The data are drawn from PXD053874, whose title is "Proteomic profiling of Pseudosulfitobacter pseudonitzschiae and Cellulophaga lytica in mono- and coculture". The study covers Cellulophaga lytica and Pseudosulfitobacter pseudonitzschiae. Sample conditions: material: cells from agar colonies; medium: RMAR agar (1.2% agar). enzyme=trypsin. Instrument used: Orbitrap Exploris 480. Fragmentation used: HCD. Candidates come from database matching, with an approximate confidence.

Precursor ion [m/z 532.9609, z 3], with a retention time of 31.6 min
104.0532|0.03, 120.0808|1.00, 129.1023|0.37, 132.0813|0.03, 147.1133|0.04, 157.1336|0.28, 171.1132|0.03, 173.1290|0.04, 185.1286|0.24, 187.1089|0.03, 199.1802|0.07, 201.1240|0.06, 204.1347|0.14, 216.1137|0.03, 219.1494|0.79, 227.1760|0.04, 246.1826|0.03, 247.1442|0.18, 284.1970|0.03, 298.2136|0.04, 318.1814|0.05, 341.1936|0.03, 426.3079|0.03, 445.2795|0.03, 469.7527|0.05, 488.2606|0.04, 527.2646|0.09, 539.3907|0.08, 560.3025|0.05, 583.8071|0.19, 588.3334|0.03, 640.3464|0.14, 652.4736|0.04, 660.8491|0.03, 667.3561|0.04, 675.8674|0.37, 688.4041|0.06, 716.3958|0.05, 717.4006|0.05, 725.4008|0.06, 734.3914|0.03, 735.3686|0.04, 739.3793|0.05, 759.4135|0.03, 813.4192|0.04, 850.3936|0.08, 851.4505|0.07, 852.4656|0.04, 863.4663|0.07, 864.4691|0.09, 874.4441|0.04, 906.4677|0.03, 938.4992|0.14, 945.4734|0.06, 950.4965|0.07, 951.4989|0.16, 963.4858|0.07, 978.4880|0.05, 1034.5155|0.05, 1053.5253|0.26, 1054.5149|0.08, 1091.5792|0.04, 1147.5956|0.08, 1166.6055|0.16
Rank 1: FVALLDSYKDQLKG
Chance of being right: 0.99
PTMs: none; Chemical formula: C74H117N17O22; Theoretical neutral mass: 1595.8559 Da; Share of listed intensity explained: 69%; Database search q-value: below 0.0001; Protein match: Phosphoesterase RecJ domain protein (Celly_0266, F0RH63); Species: Cellulophaga lytica
Annotated peaks:
* 120.08 = immonium F
* 157.13 = internal AL-CO
* 171.11 = internal VA
* 185.13 = internal AL
* 187.11 = y2-NH3
* 199.18 = internal LL-CO
* 204.13 = y2
* 219.15 = a2
* 227.18 = internal LL
* 247.14 = b2
* 284.20 = internal VAL
* 298.21 = internal ALL
* 318.18 = b3
* 445.28 = y4
* 469.75 = y8^2
* 527.26 = y9^2
* 560.30 = y5
* 583.81 = y10^2
* 640.35 = y11^2
* 667.36 = y12-NH3^2
* 675.87 = y12^2
* 688.40 = y6
* 716.40 = y13-H2O^2
* 725.40 = y13^2
* 851.45 = y7
* 938.50 = y8
* 1053.53 = y9
* 1166.61 = y10
Apparently also in the isolation window: KALILLADGTIFHGK, charge 3, m/z 532.99; its peaks: y1 147.11, y3 341.19, b4 426.31, y4 488.26, b5 539.39, b6 652.47, y7 759.41, y8 874.44, y9 945.47